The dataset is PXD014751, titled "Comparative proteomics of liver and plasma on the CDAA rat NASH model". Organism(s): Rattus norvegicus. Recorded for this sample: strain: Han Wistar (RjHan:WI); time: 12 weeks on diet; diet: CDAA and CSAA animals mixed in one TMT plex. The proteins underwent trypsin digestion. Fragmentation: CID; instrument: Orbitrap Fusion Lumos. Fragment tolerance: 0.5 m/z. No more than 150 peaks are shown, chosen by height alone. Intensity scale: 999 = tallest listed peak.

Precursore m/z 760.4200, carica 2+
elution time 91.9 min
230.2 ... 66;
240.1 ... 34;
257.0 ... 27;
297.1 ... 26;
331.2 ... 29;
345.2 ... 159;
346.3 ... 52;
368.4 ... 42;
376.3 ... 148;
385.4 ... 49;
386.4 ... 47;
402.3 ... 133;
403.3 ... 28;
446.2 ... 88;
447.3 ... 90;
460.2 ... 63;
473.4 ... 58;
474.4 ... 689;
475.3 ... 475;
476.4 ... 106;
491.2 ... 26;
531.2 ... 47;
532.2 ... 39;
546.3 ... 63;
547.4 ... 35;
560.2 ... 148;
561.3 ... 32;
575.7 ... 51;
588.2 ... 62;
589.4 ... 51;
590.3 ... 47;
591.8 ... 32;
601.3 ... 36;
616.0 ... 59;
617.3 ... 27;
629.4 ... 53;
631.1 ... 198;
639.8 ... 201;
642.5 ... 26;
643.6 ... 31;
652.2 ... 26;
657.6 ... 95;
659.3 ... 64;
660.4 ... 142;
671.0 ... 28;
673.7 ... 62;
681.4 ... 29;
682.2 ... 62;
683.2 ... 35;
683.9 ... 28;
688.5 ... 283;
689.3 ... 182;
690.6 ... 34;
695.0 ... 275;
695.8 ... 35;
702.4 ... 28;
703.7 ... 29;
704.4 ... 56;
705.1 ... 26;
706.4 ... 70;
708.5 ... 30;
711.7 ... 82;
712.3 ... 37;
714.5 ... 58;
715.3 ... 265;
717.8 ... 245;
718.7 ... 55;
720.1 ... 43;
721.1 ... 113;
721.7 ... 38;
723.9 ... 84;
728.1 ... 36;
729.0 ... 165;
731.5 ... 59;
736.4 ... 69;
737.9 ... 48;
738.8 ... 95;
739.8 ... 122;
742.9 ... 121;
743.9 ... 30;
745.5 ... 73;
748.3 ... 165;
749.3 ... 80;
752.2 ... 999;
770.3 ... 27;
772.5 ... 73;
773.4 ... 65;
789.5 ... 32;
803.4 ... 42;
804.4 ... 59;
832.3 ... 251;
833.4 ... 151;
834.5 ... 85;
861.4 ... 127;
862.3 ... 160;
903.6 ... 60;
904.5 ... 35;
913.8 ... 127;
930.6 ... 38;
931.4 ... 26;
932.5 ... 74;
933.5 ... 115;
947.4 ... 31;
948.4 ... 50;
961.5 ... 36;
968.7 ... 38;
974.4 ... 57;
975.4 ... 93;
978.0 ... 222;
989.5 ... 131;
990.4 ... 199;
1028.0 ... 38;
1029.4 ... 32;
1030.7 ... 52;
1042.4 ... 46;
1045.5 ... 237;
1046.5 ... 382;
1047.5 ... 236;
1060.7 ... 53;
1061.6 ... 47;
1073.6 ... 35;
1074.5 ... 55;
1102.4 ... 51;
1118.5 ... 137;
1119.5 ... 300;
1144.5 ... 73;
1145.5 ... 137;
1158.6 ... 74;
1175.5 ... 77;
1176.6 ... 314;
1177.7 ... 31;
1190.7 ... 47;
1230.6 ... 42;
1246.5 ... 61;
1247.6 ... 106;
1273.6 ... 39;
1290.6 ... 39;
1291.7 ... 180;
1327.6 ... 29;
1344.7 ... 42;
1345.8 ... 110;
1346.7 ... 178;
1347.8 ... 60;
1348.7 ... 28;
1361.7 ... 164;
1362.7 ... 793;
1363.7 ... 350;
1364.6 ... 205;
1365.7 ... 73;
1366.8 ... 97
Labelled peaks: y1 (376.3) | y2 (447.3) | y3 (546.3) | y4 (617.3) | y5 (688.5) | y6²⁺ (402.3) | y7 (932.5) | y8 (1060.7) | b1 (331.2) | b2 (460.2) | b3 (588.2) | b5 (832.3) | b7 (974.4) | b8 (1073.6) | b9 (1144.5) | a3 (560.2) | b5 isotope (833.4)
Proposed peptide: [+229.1629]-TEQEDAAVAK[+229.1629]
Chance of being right: 0.95
Also possible: none
Calculated monoisotopic mass: 1518.8295 Da | Error: -2.7 ppm | Matched intensity: 11% | Cleavages seen: 9 of 9 | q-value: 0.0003 | Protein's organism: Rattus norvegicus | Measured neutral mass: 1518.825 Da | Residues the ladder does not order: none